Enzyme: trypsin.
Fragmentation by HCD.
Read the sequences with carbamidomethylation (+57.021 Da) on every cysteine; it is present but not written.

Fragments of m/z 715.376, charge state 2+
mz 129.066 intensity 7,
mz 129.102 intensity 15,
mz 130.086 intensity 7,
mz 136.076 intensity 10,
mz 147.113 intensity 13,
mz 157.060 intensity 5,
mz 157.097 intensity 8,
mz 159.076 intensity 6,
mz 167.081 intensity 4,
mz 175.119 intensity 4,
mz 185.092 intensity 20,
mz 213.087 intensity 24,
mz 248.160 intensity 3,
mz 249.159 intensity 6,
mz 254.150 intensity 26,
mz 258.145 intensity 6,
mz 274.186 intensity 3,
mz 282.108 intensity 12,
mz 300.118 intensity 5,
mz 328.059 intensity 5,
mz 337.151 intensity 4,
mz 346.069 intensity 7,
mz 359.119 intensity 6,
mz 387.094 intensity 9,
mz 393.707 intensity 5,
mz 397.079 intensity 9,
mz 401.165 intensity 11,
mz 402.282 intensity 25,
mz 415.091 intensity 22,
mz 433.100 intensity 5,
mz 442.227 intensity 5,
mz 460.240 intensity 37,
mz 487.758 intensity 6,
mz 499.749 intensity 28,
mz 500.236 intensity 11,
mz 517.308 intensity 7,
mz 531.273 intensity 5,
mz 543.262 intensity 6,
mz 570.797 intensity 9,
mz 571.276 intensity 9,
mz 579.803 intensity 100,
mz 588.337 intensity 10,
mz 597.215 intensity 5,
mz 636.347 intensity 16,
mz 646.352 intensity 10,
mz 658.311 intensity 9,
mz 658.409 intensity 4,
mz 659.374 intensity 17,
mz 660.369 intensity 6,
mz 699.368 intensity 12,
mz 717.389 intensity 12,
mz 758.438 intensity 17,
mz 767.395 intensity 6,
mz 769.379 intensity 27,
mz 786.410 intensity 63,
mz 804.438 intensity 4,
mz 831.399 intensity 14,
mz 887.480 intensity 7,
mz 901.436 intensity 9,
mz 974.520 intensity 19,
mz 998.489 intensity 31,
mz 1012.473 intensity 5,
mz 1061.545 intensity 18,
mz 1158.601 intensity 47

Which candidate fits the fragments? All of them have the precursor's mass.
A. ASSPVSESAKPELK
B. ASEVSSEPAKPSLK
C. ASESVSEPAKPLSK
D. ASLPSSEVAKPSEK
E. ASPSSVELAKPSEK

Candidate D.

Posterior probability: 99%
Annotated peaks: y1-H2O+ at 129.102, y1-NH3+ at 130.086, y1+ at 147.113, int(PS-CO) at 157.097, b2+ at 159.076, int(PS-H2O) at 167.081, int(PS) at 185.092, b3-H2O+ at 254.150, y2-H2O+ at 258.145, int(PSSE) at 401.165, y4-H2O+ at 442.227, y4+ at 460.240, y9++ at 487.758, int(PSSEV) at 500.236, y10++ at 531.273, y11-H2O++ at 570.797, y11++ at 579.803, y5+ at 588.337, y12++ at 636.347, y6+ at 659.374, y7+ at 758.438, y8+ at 887.480, y9+ at 974.520, y10+ at 1061.545, y11+ at 1158.601